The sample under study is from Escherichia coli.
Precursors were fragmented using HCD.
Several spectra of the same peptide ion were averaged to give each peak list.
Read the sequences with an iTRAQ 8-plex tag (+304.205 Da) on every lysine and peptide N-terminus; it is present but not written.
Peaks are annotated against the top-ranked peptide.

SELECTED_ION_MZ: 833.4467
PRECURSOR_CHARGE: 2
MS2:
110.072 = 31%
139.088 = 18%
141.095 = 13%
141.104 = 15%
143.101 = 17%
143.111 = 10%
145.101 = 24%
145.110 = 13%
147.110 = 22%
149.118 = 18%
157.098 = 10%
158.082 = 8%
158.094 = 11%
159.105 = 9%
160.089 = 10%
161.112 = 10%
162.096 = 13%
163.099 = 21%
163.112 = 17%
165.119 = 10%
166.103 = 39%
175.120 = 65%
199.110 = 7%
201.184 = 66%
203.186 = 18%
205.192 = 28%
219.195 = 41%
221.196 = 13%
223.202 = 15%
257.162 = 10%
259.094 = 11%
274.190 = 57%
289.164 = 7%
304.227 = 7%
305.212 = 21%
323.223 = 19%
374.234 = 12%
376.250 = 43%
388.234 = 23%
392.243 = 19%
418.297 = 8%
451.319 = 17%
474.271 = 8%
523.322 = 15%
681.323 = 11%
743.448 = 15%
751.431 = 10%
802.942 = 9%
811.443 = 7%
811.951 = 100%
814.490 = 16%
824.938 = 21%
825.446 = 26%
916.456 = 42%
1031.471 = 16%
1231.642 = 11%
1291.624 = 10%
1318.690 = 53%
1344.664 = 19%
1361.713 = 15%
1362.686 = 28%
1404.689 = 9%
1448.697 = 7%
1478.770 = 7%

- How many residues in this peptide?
  Residues: 12.

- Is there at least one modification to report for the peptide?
  No modifications to list.

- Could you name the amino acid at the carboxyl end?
  Arginine, written R.

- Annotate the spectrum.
  158.09 (y1-NH3), 175.12 (y1), 289.16 (y2), 305.21 (tag ion), 376.25 (b1), 388.23 (y3), 523.32 (b2), 824.94 (precursor-NH3^2+), 825.45 (precursor-NH3^2+ 13C), 916.46 (y8)

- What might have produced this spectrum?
  AFINGQEVDVNR
Confidence: firm, 99%
Next best: none found

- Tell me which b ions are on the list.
  b1 and b2.

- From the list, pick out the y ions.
  y1, y2, y3 and y8.